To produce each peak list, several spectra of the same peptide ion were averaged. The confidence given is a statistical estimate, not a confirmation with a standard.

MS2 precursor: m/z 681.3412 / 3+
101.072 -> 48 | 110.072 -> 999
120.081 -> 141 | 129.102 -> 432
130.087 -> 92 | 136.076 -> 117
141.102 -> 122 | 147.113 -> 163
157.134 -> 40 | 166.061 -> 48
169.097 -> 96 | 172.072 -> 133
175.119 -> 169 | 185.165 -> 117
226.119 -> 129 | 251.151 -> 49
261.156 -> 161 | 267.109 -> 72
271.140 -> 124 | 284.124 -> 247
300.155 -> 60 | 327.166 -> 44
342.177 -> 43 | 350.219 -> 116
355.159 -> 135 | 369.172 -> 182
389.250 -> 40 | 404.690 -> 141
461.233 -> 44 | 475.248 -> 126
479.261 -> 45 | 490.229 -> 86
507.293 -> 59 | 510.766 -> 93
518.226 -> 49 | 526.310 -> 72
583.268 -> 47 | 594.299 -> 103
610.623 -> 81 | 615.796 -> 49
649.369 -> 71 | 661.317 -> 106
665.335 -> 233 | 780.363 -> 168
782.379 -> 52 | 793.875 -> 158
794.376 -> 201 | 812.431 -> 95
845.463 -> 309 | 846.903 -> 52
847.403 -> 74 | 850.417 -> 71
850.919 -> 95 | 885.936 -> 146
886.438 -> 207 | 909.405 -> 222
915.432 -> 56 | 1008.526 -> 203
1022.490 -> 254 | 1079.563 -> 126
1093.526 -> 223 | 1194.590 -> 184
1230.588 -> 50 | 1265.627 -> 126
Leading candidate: VLHEVAYHALEDAGYAQR, probability 99%
Mods: none
Calculated monoisotopic mass: 2041.0017 Da
Intensity explained: 44%
Bonds covered: 12 of 17
Order not fixed by the main ion series: V1-L2, V5-A6, G14-Q17
Labelled peaks: 101.07: imm Q, 110.07: imm H, 136.08: imm Y, 175.12: y1, 185.17: a2, 251.15: LH internal, 267.11: HE internal, 300.16: EVA internal, 350.22: b3, 475.25: b8^2, 479.26: b4, 510.77: b9^2, 594.30: y5, 610.62: y16^3, 615.80: y11^2, 649.37: b6, 665.34: y6, 780.36: y7, 782.38: y14^2, 812.43: b7, 846.90: y15^2, 847.40: y15^2 13C, 909.41: y8, 915.43: y16^2, 1022.49: y9, 1093.53: y10, 1230.59: y11

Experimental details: The sample material stems from Escherichia coli. The spectra were recorded with HCD fragmentation.